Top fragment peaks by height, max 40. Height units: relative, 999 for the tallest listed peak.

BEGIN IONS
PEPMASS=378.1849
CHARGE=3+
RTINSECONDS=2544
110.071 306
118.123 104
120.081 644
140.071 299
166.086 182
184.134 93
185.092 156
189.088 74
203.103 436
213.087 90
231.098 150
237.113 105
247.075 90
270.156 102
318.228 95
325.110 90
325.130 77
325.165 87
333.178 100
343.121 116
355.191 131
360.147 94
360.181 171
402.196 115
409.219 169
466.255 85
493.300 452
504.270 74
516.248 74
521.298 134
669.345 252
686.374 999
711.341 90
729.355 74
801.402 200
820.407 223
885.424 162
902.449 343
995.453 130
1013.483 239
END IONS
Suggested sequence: TETDLRNHF
Confidence: confident, 99%
Mods: none
Precursor error: +1.7 ppm
Intensity explained: 55%
Taxon: Homo sapiens
Fragment annotation: y1 at 166.086; y5 at 686.374; y6 at 801.402; y7 at 902.449; y8^2 at 516.248; b2 at 231.098; y5-NH3 at 669.345; y7-NH3 at 885.424; y8-H2O at 1013.483; b2-H2O at 213.087; a2 at 203.103; int. LRNH at 521.298; Imm-H at 110.071; Imm-F at 120.081

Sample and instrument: Organism(s): Homo sapiens. Conditions of this sample: material: primary tumor tissue (sigmoid colon); clinical group: colon adenocarcinoma; extract: HLA class I peptides (W6/32 immunoprecipitation). Take into account that no protease digestion was applied to these peptides. Acquisition instrument: Orbitrap Ascend.